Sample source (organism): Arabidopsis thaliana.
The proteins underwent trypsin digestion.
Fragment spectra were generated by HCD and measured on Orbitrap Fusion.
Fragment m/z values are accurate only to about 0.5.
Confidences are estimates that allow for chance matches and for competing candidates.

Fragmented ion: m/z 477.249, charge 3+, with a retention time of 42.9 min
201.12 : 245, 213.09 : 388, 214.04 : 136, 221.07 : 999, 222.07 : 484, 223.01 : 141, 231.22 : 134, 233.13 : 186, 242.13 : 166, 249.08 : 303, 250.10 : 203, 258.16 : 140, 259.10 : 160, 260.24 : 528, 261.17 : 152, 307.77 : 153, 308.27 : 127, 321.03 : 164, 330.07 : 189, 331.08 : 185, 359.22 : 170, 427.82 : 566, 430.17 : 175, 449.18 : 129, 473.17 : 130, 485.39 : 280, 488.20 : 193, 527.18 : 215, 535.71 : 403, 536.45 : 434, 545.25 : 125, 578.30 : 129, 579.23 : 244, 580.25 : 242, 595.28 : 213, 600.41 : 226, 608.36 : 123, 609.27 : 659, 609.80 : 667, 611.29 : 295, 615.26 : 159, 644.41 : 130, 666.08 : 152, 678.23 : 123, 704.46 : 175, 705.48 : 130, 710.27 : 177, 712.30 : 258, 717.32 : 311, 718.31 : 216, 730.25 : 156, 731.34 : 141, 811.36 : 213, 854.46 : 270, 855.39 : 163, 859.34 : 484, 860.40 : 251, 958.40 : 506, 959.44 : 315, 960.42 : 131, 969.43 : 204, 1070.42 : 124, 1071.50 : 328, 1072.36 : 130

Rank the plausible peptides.
VIFTDHNDEVLK 0.99

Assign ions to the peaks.
b2 213.09, y2 260.24, y3 or y6^2+ 359.22, y7^2+ 427.82, y8^2+ 485.39, y4 488.20, y9^2+ 535.71, b9^2+ 536.45, y10^2+ 609.27, y11^2+ 666.08, y6 717.32, y7 854.46, y7 iso1 855.39, y8 969.43, b9 1071.50, b9 iso1 1072.36